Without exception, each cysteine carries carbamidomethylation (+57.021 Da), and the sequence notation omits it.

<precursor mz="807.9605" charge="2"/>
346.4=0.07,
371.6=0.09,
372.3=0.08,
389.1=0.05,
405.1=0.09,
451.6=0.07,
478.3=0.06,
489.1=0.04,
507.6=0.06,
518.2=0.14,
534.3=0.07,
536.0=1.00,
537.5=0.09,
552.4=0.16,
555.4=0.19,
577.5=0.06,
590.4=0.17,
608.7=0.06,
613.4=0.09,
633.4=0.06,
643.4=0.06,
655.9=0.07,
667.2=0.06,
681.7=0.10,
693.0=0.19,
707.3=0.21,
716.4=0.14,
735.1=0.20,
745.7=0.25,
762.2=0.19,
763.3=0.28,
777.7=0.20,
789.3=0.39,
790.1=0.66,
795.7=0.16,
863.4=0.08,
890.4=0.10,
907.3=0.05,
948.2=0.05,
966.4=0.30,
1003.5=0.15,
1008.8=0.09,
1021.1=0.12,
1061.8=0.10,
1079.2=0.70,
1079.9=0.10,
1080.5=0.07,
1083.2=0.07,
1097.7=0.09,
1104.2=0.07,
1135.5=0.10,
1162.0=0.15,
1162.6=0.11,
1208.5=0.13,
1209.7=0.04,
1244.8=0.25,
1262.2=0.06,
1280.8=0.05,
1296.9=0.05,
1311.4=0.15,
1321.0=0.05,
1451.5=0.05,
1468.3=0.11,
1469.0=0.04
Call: [+26.0157]-VNLTGTIQLLEIM[+15.9949]K [fairly high, 85%]
Modifications: an acetaldehyde adduct on the N-terminus and oxidation on M13 | Backbone bonds with an ion: 6 of 13 | Protein: UDP-glucose 4-epimerase (GALE, Q14376) | Position in protein: 107-120 | Species: Homo sapiens | Precursor neutral mass: 1613.906 Da
Labelled peaks:
| m/z | ion |
|---|---|
| 536.0 | y4 |
| 762.2 | y6 |
| 890.4 | y7 |
| 1003.5 | y8 |
| 966.4 | b9 |
| 1079.2 | b10 |
| 1208.5 | b11 |
| 389.1 | y3-H2O |
| 518.2 | y4-H2O |
| 707.3 | b7-H2O |
| 948.2 | b9-H2O |
| 1451.5 | b13-NH3 |
| 1209.7 | b11 isotope |

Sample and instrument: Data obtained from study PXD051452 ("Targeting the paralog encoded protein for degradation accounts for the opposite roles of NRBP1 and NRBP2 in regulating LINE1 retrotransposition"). Species: Homo sapiens. Proteins were subjected to digestion with trypsin. Fragment masses are of low resolution, good to about 0.5 m/z.